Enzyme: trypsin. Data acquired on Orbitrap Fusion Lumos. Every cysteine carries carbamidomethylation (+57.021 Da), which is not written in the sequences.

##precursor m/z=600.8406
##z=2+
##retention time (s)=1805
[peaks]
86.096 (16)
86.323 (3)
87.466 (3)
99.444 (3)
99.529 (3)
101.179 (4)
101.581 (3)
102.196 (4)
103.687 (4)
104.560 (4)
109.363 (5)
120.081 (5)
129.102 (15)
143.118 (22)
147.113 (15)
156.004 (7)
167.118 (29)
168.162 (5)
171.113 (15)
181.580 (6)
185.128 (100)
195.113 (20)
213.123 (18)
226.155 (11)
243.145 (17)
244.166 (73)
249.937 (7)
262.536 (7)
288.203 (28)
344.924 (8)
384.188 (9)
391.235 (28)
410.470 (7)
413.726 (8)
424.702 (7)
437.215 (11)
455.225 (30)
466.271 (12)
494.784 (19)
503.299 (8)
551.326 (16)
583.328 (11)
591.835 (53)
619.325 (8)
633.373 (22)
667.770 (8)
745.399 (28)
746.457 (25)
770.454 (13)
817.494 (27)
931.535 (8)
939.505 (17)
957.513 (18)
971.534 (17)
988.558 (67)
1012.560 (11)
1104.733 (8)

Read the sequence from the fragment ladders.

Precursor m/z 600.8406, charge 2+, neutral mass 1199.667 Da.

The y series is read from the C-terminus and starts from water plus a proton (19.018):
y1 147.113: +128.095 = K
y2 244.166: +97.053 = P
y3 391.235: +147.069 = F
y5 633.373: +242.138 = a gap that fits E + L/I, or K + N (order open)
y6 746.457: +113.084 = L/I
y7 817.494: +71.037 = A
y8 931.535: +114.041 = N
y9 988.558: +57.023 = G
From the final y ion to the whole peptide (MH+): 212.12 = a stretch of undetermined residues

The b ions, taken from the N-terminus, build up from a proton (1.007):
b ion 213.123: +212.116 = a stretch of undetermined residues
b ion 384.188: +171.065 = a gap that fits G + N (order open)
b ion 455.225: +71.037 = A
b ion 957.513: +502.288 = a stretch of undetermined residues
Whole peptide (MH+, less water) minus the last b ion: 225.15 = a gap that fits K + P (order open)

These singly charged ions give only part of the sequence: (212.116 Da)GNAL(242.138 Da)FPK. Leu and Ile weigh the same, so both are written L.

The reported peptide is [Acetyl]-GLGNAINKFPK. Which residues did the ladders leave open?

212.116: [Acetyl]-GL, 212.116 by calculation
242.138: NK, 242.138 by calculation
Total: 1199.666 Da calculated, 1199.667 Da from the precursor.

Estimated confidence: 85%
Ions assigned: 147.113 = y1 +K; 244.166 = y2 +P; 391.235 = y3 +F; 633.373 = y5 +NK; 746.457 = y6 +I; 817.494 = y7 +A; 931.535 = y8 +N; 466.271 = y8^2+; 988.558 = y9 +G; 494.784 = y9^2+; 551.326 = y10^2+ +L; 213.123 = b2 +[Acetyl]-GL; 384.188 = b4 +GN; 455.225 = b5 +A; 957.513 = b9; 129.102 = y1-H2O; 226.155 = y2-H2O; 971.534 = y9-NH3; 195.113 = b2-H2O; 437.215 = b5-H2O; 939.505 = b9-H2O; 185.128 = a2; 591.835 = p-H2O^2+; 143.118 = int LG-CO; 171.113 = int LG; 243.145 = int NK; 503.299 = int INKF; 86.096 = immonium L/I; 120.081 = immonium F